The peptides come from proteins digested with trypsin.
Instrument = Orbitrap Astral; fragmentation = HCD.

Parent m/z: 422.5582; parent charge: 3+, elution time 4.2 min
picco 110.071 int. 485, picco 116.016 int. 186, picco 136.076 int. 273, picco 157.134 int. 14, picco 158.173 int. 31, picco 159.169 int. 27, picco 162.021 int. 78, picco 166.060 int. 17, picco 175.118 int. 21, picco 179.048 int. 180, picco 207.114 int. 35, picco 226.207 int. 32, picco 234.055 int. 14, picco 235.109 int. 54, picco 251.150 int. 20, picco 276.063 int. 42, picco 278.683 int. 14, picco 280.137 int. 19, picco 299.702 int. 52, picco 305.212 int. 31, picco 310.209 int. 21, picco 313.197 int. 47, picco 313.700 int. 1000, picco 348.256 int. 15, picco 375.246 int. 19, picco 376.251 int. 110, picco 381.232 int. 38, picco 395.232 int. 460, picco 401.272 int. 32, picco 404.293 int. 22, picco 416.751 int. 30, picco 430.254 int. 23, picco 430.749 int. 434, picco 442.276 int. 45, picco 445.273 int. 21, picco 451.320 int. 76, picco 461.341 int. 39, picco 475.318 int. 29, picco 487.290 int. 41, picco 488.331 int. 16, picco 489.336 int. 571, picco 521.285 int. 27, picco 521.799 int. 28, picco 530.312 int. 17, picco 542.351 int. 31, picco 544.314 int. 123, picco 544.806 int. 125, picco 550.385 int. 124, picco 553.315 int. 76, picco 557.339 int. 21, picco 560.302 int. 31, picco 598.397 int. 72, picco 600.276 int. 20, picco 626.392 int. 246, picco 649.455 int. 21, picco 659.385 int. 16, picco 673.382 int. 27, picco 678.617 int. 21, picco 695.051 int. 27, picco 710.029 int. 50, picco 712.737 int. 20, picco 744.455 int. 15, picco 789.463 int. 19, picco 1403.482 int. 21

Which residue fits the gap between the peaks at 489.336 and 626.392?
The gap is 137.056, which matches histidine (H), residue mass 137.059.

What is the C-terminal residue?
C, that is, cysteine.

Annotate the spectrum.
{"y1": 179.048, "b1": 376.251, "b2": 489.336, "b3": 626.392, "b3 2+": 313.700, "b4": 789.463, "b4 2+": 395.232, "b5 2+": 430.749, "b6 2+": 487.290, "b7 2+": 544.314, "y2-NH3": 276.063, "a1": 348.256, "a2": 461.341, "a3": 598.397, "YA-CO internal": 207.114, "YA internal": 235.109, "IH internal": 251.150, "immonium H": 110.071, "immonium Y": 136.076, "whole tag": 305.212}

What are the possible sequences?
(tmtpro)-AIHYALNC(cam)
Probability: 99%